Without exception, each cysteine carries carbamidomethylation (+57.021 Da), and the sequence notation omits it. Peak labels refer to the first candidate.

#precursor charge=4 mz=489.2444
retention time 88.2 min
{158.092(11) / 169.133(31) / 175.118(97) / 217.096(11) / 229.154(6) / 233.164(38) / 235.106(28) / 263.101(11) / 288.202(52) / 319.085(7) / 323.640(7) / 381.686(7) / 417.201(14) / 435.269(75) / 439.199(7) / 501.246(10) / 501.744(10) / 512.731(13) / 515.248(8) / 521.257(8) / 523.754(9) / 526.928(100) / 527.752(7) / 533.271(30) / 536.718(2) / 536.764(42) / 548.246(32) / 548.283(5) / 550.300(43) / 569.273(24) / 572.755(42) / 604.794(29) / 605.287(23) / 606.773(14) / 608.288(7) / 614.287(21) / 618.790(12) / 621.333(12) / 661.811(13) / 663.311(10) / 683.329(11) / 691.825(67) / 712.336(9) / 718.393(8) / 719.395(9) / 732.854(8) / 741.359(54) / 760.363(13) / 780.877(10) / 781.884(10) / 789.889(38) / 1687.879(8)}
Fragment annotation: -
Plausible peptides: none found

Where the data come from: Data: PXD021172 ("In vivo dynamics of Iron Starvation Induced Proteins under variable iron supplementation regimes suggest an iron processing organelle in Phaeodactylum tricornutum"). Source species: Phaeodactylum tricornutum. Sample details: material: cells. Digestion: trypsin. Instrument for these spectra: Q Exactive Plus.